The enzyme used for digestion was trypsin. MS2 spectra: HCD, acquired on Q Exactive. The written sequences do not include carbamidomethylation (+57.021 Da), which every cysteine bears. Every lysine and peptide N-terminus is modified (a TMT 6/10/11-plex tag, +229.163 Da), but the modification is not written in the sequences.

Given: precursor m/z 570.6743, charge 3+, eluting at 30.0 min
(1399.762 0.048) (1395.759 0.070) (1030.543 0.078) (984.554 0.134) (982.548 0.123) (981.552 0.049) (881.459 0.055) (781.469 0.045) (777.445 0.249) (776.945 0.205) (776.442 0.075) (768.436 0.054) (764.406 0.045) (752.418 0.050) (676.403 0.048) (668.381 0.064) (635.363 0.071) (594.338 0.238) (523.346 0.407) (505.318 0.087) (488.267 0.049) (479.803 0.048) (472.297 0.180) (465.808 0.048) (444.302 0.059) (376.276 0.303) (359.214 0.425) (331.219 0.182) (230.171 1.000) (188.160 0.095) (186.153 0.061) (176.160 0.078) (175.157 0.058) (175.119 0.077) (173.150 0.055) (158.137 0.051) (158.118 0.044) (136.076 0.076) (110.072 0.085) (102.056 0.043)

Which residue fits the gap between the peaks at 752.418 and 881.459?
The gap comes to 129.041. The residue that fits is glutamate (E), residue mass 129.043.

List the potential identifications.
EIKENDFK (confident)

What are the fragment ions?
230.171 is tag ion; 359.214 is b1+; 523.346 is y2+; 376.276 is y1+; 594.338 is b6++; 331.219 is a1+; 472.297 is b2+; 444.302 is a2+; 881.459 is y5+; 752.418 is y4+; 676.403 is y7++; 479.803 is b4++; 102.056 is imm E

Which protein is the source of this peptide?
Asporin (Aspn, Q99MQ4), residues 109 to 116.

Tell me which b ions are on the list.
b1, b2, b4 and b6.